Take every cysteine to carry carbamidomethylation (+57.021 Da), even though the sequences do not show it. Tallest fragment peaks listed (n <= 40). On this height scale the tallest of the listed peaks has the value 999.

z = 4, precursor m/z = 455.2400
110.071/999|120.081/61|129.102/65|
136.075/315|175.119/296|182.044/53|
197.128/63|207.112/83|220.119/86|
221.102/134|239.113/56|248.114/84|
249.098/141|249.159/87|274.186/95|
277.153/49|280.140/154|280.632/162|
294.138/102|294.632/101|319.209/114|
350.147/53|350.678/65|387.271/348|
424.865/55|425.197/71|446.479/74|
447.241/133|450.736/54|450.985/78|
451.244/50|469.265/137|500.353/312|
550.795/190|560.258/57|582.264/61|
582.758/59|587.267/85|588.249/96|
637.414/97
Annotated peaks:
175.119,y1 +R
274.186,y2 +V
387.271,y3 +I
500.353,y4 +L
637.414,y5 +H
319.209,y5 2+
469.265,y8 2+ +AND
550.795,y9 2+ +Y
248.114,b2-H2O
249.098,b2-NH3
350.147,b3-NH3
587.267,b5-H2O
588.249,b5-NH3
294.138,b5-H2O 2+
294.632,b5-NH3 2+
350.678,b6-H2O 2+
582.264,b10-H2O 2+
582.758,b10-NH3 2+
450.736,precursor-H2O 4+
450.985,precursor-NH3 4+
221.102,internal HT-H2O
239.113,internal HT
249.159,internal LY-CO
277.153,internal LY
110.071,immonium H
136.075,immonium Y
Suggested sequence: QHTTHLYANDHLIVR (confidence 0.99)
Backbone bonds with an ion: 7 of 14 | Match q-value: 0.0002 | Species: Salmo salar | Observed mass: 1816.931 Da | Stretches of unproven order: Q1-L6, A8-D10

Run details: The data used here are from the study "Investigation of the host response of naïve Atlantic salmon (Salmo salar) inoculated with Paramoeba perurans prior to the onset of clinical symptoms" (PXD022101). Organism(s): Salmo salar. Sample details: material: blood serum. Proteolysis: trypsin. The instrument in this experiment was Q Exactive; ions were fragmented by HCD.